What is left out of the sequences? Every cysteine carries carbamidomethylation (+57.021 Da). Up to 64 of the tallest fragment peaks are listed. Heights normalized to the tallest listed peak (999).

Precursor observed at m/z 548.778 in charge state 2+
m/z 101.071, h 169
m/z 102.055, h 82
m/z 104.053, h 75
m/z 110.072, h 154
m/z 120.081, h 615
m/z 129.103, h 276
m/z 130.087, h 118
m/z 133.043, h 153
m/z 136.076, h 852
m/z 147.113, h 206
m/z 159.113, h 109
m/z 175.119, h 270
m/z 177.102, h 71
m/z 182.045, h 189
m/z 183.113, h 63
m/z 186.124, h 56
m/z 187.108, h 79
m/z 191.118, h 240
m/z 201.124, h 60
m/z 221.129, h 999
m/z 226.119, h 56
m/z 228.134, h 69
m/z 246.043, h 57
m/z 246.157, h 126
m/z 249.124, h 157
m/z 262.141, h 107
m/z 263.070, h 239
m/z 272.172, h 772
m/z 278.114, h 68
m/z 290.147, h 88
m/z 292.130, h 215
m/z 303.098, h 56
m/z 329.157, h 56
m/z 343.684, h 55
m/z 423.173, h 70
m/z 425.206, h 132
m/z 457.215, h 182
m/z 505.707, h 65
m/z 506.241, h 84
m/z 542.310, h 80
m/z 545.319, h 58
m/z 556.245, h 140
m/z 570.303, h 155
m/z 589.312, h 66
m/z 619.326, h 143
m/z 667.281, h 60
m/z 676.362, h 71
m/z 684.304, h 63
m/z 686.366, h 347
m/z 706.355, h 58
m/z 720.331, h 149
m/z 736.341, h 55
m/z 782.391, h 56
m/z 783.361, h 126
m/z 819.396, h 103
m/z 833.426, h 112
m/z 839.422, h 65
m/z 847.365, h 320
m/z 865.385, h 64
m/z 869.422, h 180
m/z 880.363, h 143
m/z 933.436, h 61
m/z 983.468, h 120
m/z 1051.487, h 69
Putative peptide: INSYLMEAR
Probability correct: 0.99
Monoisotopic mass: 1095.5383 Da; Bonds covered: 7 of 8; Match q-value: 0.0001; From protein: Nesprin-1 (SYNE1, Q8NF91); Protein positions: 7142-7150; Organism: Homo sapiens; Measured neutral mass: 1095.541 Da
Identified fragments:
  102.06 E immonium
  104.05 M immonium
  136.08 Y immonium
  175.12 y1
  228.13 b2
  246.16 y2
  506.24 y4
  619.33 y5
  782.39 y6
  869.42 y7
  983.47 y8

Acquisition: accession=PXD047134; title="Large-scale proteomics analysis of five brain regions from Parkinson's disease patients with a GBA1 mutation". Source organism: Homo sapiens. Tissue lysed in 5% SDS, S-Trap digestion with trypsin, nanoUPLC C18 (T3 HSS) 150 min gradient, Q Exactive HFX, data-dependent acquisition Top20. Sample details: material: brain tissue; clinical group: idiopathic Parkinson's disease. Digestion of the proteins employed trypsin. Fragmentation by HCD.